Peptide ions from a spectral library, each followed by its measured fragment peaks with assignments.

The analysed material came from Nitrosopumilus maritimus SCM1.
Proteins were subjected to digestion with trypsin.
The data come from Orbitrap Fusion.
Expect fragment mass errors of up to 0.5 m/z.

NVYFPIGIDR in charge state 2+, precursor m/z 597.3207
120.12 5 F immonium
127.11 6
129.09 5
131.10 3
136.06 25 Y immonium
137.10 4
141.15 9
147.09 3
169.09 9
173.18 3
175.12 12 y(1)
181.10 3
183.13 5
185.20 3
186.12 93 a(2)
187.15 9
199.16 3
211.21 3
214.13 38 b(2)
215.09 5
229.18 3
237.14 3
242.08 3
283.17 7
311.15 5
335.69 9 y(6)++
336.25 5
355.28 3
359.21 4 b(3)-H2O
360.15 3
377.20 38 b(3)
378.19 9 b(3) iso1
409.24 6 y(7)++
460.30 9 y(4)
496.34 3 a(4)
562.16 7
563.38 3
573.39 7 y(5)
633.28 3
653.41 6 y(6)-NH3
670.46 99 y(6)
671.44 30 y(6) iso1
679.28 3
691.32 5
691.88 4
724.40 2
725.39 5
739.96 6
740.41 7
768.38 4
786.56 3
799.54 3 y(7)-H2O
800.34 5
817.53 47 y(7)
818.49 26 y(7) iso1
826.40 8
827.50 3
889.48 6
915.49 5
925.44 3
980.59 100 y(8)
981.59 62 y(8) iso1
1089.68 8
1090.64 5
Match probability: 99%

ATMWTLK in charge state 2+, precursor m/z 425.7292
100.14 36
101.10 8
102.11 10
104.07 29 M immonium
110.06 21
120.17 100
121.11 14
127.13 16
129.13 31 y(1)-H2O
130.12 26
143.18 9
145.11 59 a(2)
147.12 36 y(1)
155.12 9 b(2)-H2O
157.11 14
159.13 19 W immonium
165.16 8
173.11 33 b(2)
175.15 14
187.13 17
200.15 9
201.16 7
204.20 10
205.16 16
215.18 19
217.13 9
233.17 11
235.13 13
242.15 9
243.14 9
260.24 39 y(2)
263.12 11
270.17 11
286.19 7 b(3)-H2O
288.20 15
290.22 15
315.24 7
318.18 19
361.29 46 y(3)
362.29 10 y(3) iso1
372.25 11
373.28 8
383.25 11
401.23 20
403.28 8
419.25 26
433.27 7
446.28 8
488.36 23
489.35 8
490.30 7
514.30 8
529.36 8 y(4)-H2O
530.36 9 y(4)-NH3
547.38 69 y(4)
548.39 23 y(4) iso1
587.42 25
678.42 72 y(5)
679.38 26 y(5) iso1
702.48 18
703.47 9
779.48 21 y(6)
780.44 14
789.43 8
Match probability: 99%

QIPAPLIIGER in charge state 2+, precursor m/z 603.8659
120.10 56
129.09 13
136.13 6
141.08 7
147.09 6
169.10 15
175.11 11 y(1)
191.14 55
192.12 6
196.22 16
197.14 25
211.19 9
214.21 52 a(2)
215.17 10
219.14 33
220.15 6
224.12 9 b(2)-H2O
226.14 6
242.08 15 b(2)
244.13 7
246.12 8
260.05 6
277.15 8
288.22 22
358.17 8
359.21 9
361.25 6 y(3)
375.21 8
399.28 24 y(7)++
399.77 16
417.29 19
454.22 6
472.40 9
474.35 6 y(4)
483.26 11 y(9)++
516.34 25
517.38 8
587.36 14 y(5)
629.49 20
630.43 12
702.43 7
718.49 11
744.44 13
745.44 7
750.44 11
751.39 8
797.52 30 y(7)
798.51 8 y(7) iso1
831.53 9
858.54 37
859.47 26
864.53 12
865.50 6
965.65 100 y(9)
966.64 60 y(9) iso1
969.50 7
970.52 9
987.57 44
988.53 20
993.58 11
994.50 8
1052.61 9
1107.66 6
1118.57 6
Match probability: 99%

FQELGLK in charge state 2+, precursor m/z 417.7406
101.22 2
119.87 1
120.20 100
121.16 7
129.19 11 y(1)-H2O
130.17 7
131.17 4
143.19 6
147.20 13 y(1)
165.20 22
166.16 1
173.21 2
186.19 1
191.14 3
197.21 6
215.26 3
217.22 3
219.24 1
225.20 3
234.20 2
240.17 1
242.18 5 y(2)-H2O
243.23 2
254.18 2
258.16 2 b(2)-H2O
259.18 7 b(2)-NH3
260.30 7 y(2)
276.21 9 b(2)
282.21 2
300.18 5 y(3)-NH3
317.30 14 y(3)
318.29 2
335.29 4
335.79 1
354.22 5
357.27 2
367.30 1
371.27 2
381.28 1
385.28 2
405.24 2
409.32 1
410.33 2
411.25 7
412.25 2
413.31 1
428.29 2
430.39 12 y(4)
431.36 3 y(4) iso1
478.36 6
523.36 2
524.33 1
541.38 12 y(5)-H2O
542.38 3
559.42 26 y(5)
560.41 8 y(5) iso1
593.35 2
616.44 3
652.41 1
669.47 5 y(6)-H2O
670.45 28 b(6)-H2O or y(6)-NH3
671.44 10
687.44 14 y(6)
688.43 5 b(6)
Match probability: 99%

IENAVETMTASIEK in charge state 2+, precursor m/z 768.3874
158.14 10
175.08 5
185.20 5
186.10 8
201.11 5
215.18 36 a(2)
226.13 5 b(2)-NH3
229.10 11
230.12 6
243.13 38 b(2)
244.11 10
249.10 11
276.19 5 y(2)
285.22 13
297.32 5
315.12 14
342.24 8
343.15 11
357.24 33 b(3)
358.24 5 b(3) iso1
369.23 5
389.28 5 y(3)
397.17 5
400.28 9 a(4)
411.21 5 b(4)-NH3
414.22 13
428.25 34 b(4)
456.34 5
476.31 23 y(4)
482.32 11
499.33 8 a(5)
510.35 5 b(5)-NH3
527.31 8 b(5)
547.36 12 y(5)
648.41 19 y(6)
716.35 5
750.99 5
758.87 8
759.39 14 prec-H2O++
759.89 10
775.45 6
776.53 8
777.49 5
779.44 18 y(7)
780.42 7 y(7) iso1
880.49 45 y(8)
881.48 12 y(8) iso1
991.52 16 y(9)-H2O
992.51 10
1009.53 100 y(9)
1010.53 45 y(9) iso1
1090.67 6 y(10)-H2O
1093.65 10
1094.61 9
1108.62 73 y(10)
1109.63 29 y(10) iso1
1156.60 6
1179.69 21 y(11)
1180.70 10 y(11) iso1
1193.69 6
1293.66 42 y(12)
1294.69 21 y(12) iso1
1422.83 6 y(13)
1433.74 6
Match probability: 99%